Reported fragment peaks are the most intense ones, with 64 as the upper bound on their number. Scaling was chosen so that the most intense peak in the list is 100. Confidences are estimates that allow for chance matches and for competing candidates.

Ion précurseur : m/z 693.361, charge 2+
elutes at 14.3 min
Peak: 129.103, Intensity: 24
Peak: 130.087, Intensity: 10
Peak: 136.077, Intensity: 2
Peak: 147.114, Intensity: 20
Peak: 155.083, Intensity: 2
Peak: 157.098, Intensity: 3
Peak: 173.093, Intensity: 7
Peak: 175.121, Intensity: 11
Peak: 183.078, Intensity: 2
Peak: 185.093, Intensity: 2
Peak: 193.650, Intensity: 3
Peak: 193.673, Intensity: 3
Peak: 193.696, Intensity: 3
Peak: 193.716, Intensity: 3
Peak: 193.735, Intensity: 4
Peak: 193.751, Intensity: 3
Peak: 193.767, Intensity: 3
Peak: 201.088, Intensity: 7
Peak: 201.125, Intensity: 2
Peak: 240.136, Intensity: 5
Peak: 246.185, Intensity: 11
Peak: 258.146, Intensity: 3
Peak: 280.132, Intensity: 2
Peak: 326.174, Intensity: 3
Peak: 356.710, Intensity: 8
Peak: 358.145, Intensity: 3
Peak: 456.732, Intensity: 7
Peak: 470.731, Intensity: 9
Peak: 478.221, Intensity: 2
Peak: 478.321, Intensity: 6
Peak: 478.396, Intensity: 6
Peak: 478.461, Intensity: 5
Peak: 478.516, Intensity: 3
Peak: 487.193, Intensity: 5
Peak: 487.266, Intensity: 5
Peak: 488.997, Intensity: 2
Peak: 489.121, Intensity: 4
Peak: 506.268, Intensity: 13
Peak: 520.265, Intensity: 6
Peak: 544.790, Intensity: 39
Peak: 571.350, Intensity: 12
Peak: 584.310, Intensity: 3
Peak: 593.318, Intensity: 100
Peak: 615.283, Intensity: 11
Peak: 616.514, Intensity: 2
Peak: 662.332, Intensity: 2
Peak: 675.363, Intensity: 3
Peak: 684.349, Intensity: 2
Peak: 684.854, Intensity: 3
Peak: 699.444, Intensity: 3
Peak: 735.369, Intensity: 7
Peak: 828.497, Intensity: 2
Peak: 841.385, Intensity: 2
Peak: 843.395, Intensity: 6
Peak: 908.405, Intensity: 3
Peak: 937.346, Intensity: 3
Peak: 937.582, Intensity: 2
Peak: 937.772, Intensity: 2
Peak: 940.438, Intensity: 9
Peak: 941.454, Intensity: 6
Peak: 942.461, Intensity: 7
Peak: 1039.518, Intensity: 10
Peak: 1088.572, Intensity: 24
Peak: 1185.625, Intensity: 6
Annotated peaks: 147.114 is y1; 246.185 is y2; 571.350 is y5; 699.444 is y6; 828.497 is y7; 1088.572 is y9; 544.790 is y9++; 1185.625 is y10; 593.318 is y10++; 201.088 is b2; 129.103 is y1-H2O; 130.087 is y1-NH3; 584.310 is y10-H2O++; 183.078 is b2-H2O; 280.132 is b3-H2O; 173.093 is a2; 684.349 is prec-H2O++; 240.136 is internal EK-H2O; 258.146 is internal EK; 326.174 is internal PEV; 358.145 is internal PPM[+31.9898]; 487.193 is internal PPM[+31.9898]E; 615.283 is internal PPM[+31.9898]EK; 684.854 is prec-H2O++ M+1
Top hit: EAPPM[+31.9898]EKPEVVK
Est. probability: 0.90
Other contenders: nothing close
PTMs: dioxidation on M5; Elemental formula: C60H100N14O21S; Intensity explained: 62%; Source protein: Small ribosomal subunit protein uS19 (RPS15, P62841); Protein positions: 66-77; Measured neutral mass: 1384.707 Da

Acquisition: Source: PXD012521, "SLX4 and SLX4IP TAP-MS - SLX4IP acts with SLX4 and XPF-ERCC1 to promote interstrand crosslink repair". Organism: Homo sapiens. Experimental condition: strain: HEK293T; material: cells; genotype: stable expression of C-terminal SFB-tagged SLX4IP; treatment: untreated; extract: tandem affinity purification (streptavidin and S-protein beads). Proteins were subjected to digestion with trypsin. Fragment spectra were generated by HCD and measured on Q Exactive.